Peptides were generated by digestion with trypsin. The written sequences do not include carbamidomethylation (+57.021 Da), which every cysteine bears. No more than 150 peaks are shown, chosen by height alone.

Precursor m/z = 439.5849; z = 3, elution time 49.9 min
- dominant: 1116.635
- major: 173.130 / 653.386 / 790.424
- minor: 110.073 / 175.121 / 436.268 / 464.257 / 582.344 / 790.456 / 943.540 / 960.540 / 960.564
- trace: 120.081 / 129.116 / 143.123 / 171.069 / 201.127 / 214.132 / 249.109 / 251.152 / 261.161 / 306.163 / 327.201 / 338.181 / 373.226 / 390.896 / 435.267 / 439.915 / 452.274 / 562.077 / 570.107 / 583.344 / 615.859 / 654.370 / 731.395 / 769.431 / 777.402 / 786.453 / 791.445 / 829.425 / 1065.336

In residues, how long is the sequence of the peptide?
Number of residues: 12.

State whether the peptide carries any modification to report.
The answer is no.

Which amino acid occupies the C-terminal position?
Arginine, i.e. R.

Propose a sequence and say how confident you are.
  SIGVGLHAFFIR	very high

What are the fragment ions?
y(1) 175.121, y(3) 435.267, y(4) 582.344, y(5) 653.386, y(5) 2+ 327.201, y(6) 790.424, y(7) 2+ 452.274, y(8) 960.540, y(10) 1116.635, b(2) 201.127, y(8)-NH3 943.540, a(2) 173.130, internal LH 251.152, internal FI 261.161, immonium H 110.073, immonium F 120.081, immonium R 129.116, y(4) isotope 583.344